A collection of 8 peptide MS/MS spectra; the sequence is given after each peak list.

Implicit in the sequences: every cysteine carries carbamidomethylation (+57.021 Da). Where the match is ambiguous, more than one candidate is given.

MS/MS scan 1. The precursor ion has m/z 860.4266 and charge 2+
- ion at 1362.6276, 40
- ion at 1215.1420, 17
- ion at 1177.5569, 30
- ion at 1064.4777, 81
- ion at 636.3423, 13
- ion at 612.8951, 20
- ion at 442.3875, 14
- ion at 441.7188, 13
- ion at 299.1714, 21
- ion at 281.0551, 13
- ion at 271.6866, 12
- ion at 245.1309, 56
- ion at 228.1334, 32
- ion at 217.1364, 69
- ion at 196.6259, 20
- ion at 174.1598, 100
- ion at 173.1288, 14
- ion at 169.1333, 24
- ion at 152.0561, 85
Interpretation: IMLNALSDTEENIEK [90%]
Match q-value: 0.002
Protein match: Helicase ATP-binding domain-containing protein (drh-3, Q93413)
Protein positions: 1069-1083
Species: Caenorhabditis elegans
Stretches of unproven order: I1-M2, N4-A5, S7-K15
Assigned peaks: y9 (1064.4777); a2 (217.1364); b2 (245.1309); y12 (1362.6276); internal LN (228.1334); y10 (1177.5569); internal LNA (299.1714)

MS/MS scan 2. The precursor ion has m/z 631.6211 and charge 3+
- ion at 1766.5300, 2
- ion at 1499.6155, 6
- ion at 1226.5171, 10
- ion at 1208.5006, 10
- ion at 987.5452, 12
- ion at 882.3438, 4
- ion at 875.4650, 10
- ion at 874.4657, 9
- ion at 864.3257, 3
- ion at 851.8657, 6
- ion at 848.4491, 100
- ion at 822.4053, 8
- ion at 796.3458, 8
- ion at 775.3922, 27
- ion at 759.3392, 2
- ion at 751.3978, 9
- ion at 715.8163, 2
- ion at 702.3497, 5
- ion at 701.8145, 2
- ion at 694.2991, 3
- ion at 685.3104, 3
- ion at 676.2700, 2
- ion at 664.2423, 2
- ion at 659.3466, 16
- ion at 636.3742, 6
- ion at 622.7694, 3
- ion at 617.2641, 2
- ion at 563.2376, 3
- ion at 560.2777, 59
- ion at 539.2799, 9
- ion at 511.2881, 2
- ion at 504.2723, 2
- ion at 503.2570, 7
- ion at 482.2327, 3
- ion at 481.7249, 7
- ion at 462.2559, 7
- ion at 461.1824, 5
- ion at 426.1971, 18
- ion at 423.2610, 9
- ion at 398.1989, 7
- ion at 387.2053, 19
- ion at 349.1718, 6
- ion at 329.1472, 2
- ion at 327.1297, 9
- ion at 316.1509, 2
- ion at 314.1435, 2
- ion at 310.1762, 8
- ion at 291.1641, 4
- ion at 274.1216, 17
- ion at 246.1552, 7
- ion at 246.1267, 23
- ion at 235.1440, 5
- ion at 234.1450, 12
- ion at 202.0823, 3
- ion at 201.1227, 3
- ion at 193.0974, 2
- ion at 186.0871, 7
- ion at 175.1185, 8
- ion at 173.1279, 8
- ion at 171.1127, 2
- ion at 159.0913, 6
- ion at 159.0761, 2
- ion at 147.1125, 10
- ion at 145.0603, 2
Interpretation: GANAM[Oxidation]GYSNYPDNVIYK [99%]
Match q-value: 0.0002
Protein match: Pyruvate carboxylase 1 (pyc-1, O17732)
Protein positions: 641-657
Species: Caenorhabditis elegans
Stretches of unproven order: G1-A4, G6-N9, N13-V14
Assigned peaks: y7 (848.4491); internal PDNV (426.1971); y1 (147.1125); y6 (751.3978); internal PDN (327.1297); internal PDNVI (539.2799); y3 (423.2610); y2 (310.1762); y5 (636.3742); internal PDNVIY (702.3497); b5 (461.1824); b9 (882.3438); b9-H2O (864.3257); b4 (314.1435); b7-NH3 (664.2423); internal DNV (329.1472); b7-CH4SO (617.2641)

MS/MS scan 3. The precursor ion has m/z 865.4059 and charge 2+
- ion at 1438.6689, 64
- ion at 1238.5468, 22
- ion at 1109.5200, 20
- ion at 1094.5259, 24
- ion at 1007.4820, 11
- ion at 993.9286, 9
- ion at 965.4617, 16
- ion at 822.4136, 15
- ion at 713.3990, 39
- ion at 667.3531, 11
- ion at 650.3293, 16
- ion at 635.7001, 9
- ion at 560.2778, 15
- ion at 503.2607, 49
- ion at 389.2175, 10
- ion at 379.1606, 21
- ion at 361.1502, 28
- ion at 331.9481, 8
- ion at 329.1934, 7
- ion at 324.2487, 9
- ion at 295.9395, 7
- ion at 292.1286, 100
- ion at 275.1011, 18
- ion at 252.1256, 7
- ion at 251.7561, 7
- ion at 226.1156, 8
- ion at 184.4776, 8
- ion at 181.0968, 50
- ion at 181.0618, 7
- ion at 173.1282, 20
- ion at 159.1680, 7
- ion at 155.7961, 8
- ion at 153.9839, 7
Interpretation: YQSLEGSSLDNFNQK [99%]
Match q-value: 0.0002
Protein match: MMS19 nucleotide excision repair protein (mms-19, O76384)
Protein positions: 629-643
Species: Caenorhabditis elegans
Stretches of unproven order: Y1-Q2, G6-L9, N11-F12, N13-K15
Assigned peaks: b2 (292.1286); y13 (1438.6689); b3-H2O (361.1502); y11 (1238.5468); b3 (379.1606); y10 (1109.5200); b2-NH3 (275.1011); y5 (650.3293); b9 (965.4617); y3 (389.2175)

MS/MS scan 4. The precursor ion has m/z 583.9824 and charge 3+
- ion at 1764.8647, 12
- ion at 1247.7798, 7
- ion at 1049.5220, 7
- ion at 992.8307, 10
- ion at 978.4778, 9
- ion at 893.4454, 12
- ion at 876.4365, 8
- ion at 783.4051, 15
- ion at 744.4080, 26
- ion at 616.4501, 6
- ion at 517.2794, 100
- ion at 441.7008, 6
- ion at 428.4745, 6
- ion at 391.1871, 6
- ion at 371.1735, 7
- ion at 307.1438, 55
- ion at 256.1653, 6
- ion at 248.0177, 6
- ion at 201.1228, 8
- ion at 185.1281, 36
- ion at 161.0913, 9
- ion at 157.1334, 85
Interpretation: AIAAVGHGDTIGGIPICK [90%]
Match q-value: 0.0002
Protein match: C3H1-type domain-containing protein (CELE_Y53G8AR.9, Q9N3F7)
Protein positions: 131-148
Species: Caenorhabditis elegans
Stretches of unproven order: A1-I2, A4-T10, G12-I14, P15-I16, C17-K18
Assigned peaks: y4 (517.2794); a2 (157.1334); y2 (307.1438); b2 (185.1281); y7 (744.4080); y16++ (783.4051); b10 (893.4454); internal PIC (371.1735); b3 (256.1653)

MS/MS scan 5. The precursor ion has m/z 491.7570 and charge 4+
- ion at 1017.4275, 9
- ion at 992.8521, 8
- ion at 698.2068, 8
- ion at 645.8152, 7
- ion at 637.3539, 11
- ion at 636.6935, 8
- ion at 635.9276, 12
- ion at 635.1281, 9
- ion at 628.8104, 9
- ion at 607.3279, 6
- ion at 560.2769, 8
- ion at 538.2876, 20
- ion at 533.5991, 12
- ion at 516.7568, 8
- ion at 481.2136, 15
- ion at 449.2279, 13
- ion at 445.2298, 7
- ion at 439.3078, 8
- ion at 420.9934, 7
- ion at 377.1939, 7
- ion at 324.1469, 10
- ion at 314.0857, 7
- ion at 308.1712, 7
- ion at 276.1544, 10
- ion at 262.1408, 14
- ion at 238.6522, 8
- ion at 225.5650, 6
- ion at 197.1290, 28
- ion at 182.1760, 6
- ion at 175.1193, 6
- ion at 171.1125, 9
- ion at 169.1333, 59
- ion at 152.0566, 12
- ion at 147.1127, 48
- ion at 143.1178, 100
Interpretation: GIPVLGHAEGVCHVYIDK [90%]
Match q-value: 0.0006
Protein match: Probable delta-1-pyrroline-5-carboxylate synthase (alh-13, P54889)
Protein positions: 569-586
Species: Caenorhabditis elegans
Stretches of unproven order: G1-I2, P3-H7, A8-H13, Y15-I16
Assigned peaks: a2 (143.1178); y1 (147.1127); y4 (538.2876); y2 (262.1408); y16++++ (449.2279); y5 (637.3539); b2 (171.1125); internal LGH (308.1712); y11++ (645.8152)

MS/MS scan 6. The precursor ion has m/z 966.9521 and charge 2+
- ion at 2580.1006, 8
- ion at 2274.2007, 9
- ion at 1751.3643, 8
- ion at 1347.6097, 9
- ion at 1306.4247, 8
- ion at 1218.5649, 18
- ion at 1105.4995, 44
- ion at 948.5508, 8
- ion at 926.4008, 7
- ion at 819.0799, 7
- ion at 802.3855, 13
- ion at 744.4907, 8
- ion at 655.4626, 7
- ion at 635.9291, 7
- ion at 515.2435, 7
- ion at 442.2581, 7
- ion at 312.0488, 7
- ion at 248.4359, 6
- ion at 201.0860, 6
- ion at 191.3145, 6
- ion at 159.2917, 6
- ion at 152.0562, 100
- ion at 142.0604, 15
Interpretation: AESNLAELSESPECLQR [90%]
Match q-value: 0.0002
Protein match: Exportin-7 (xpo-7, Q18476)
Protein positions: 26-42
Species: Caenorhabditis elegans
Stretches of unproven order: A1-E2, S3-L5, S9-S11, P12-R17
Assigned peaks: y9 (1105.4995); y10 (1218.5649); y6 (802.3855); y11 (1347.6097); b5 (515.2435); b2 (201.0860)

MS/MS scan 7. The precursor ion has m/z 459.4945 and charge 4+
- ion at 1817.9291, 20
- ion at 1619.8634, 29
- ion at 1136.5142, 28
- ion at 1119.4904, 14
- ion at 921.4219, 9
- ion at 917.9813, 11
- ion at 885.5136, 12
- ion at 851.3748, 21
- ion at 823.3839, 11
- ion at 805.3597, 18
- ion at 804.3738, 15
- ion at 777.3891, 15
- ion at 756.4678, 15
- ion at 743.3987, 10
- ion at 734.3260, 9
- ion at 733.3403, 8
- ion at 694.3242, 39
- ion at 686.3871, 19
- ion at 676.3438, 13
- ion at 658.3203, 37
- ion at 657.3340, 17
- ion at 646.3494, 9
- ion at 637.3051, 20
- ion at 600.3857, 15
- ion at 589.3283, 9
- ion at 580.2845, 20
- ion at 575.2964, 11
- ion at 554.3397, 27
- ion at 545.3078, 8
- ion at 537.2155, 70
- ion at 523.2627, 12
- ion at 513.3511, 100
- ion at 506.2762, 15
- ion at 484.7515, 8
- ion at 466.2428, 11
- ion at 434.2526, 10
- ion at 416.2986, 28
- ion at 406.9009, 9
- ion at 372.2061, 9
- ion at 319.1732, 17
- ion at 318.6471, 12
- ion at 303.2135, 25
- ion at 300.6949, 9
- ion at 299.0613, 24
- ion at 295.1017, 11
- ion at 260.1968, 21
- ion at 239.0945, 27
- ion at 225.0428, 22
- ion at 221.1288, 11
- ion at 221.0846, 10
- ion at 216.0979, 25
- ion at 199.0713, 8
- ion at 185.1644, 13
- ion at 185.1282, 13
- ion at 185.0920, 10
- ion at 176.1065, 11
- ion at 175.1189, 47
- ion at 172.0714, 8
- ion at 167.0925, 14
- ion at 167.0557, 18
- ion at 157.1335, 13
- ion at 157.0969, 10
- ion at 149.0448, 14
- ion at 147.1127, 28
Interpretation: TNHYTPHVEGVSPLKR [99%]
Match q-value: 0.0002
Protein match: Putative H/ACA ribonucleoprotein complex subunit 4 (dkc-1, O17919)
Protein positions: 54-69
Species: Caenorhabditis elegans
Stretches of unproven order: T1-N2, H3-T5, P6-H7
Assigned peaks: y4 (513.3511); y1 (175.1189); y14 (1619.8634); b10 (1136.5142); y3 (416.2986); b2 (216.0979); y2 (303.2135); b7 (851.3748); y5 (600.3857); y7 (756.4678); b10-NH3 (1119.4904); y8 (885.5136); a7 (823.3839); precursor++ (917.9813); y8-H2O++ (434.2526); y11+++ (406.9009); y5++ (300.6949); b2-NH3 (199.0713)

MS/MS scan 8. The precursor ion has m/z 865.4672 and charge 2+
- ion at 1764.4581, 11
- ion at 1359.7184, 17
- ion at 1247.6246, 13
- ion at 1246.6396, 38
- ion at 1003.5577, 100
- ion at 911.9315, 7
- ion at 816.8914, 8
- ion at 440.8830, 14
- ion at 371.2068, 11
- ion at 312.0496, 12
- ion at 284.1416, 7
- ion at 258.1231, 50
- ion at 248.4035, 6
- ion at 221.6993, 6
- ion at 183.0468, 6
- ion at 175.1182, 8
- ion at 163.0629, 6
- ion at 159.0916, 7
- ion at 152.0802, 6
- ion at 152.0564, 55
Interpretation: WALLNEPVINEIYR [90%]
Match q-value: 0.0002
Protein match: TPR_REGION domain-containing protein (CELE_D2005.4, Q93410)
Protein positions: 1024-1037
Species: Caenorhabditis elegans
Stretches of unproven order: W1-A2, N5-E6, P7-Y13
Assigned peaks: y8 (1003.5577); b2 (258.1231); y10 (1246.6396); y11 (1359.7184); b3 (371.2068); y1 (175.1182); imm(W) (159.0916)

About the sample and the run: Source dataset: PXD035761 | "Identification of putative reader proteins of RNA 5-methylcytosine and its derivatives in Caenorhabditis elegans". Taxonomy: Caenorhabditis elegans. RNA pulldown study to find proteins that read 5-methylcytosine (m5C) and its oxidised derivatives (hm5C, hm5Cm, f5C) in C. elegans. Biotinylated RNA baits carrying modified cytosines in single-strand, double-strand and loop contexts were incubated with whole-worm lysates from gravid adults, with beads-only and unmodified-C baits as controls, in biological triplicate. Protein cleavage by trypsin. These spectra were measured on Q Exactive. These are deconvoluted peaks, so an ion of higher charge, the precursor included, can appear at its 1+ m/z.